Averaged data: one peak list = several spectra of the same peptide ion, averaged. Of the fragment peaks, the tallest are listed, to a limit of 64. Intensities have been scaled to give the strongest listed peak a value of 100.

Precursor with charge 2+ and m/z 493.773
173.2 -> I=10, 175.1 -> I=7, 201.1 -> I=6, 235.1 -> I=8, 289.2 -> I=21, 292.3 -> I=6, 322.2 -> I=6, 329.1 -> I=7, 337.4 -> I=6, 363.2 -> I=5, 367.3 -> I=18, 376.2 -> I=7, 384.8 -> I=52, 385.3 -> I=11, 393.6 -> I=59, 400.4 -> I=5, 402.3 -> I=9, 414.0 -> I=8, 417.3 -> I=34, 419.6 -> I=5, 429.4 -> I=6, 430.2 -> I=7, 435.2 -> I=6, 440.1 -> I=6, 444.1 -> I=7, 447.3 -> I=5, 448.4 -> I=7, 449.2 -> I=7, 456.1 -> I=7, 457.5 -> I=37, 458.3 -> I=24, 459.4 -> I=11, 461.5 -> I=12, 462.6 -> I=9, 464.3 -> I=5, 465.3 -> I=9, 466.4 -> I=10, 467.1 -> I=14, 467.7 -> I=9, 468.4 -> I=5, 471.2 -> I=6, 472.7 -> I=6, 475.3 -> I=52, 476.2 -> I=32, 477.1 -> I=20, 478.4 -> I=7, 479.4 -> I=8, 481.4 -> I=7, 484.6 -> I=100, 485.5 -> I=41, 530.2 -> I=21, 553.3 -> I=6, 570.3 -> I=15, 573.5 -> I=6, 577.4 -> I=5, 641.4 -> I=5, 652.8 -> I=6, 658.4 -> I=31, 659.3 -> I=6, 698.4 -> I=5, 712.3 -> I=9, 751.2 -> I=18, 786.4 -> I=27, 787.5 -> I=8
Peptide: SIQQLQNR - 99%
Modifications: none
Chemical formula: C40H71N15O14
Calculated mass: 985.5305 Da
Intensity explained: 43%
Cleavages seen: 6 of 7
Protein match: SAGA complex/transcription factor TFIID complex subunit Taf12 (taf12, O13722)
Protein positions: 185-192
Protein's organism: Schizosaccharomyces pombe
Order not shown by the fragments: S1-I2
Fragment annotation:
175.1	y1
289.2	y2
417.3	y3
530.2	y4
658.4	y5
786.4	y6
393.6	y6^2+
201.1	b2
329.1	b3
457.5	b4
570.3	b5
698.4	b6
641.4	y5-NH3
553.3	b5-NH3
173.2	a2
484.6	prec-H2O^2+
659.3	y5 iso1
787.5	y6 iso1

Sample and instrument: Sample from Schizosaccharomyces pombe. Ion dissociation was performed by CID. MS2 resolution: low (0.5 m/z tolerance).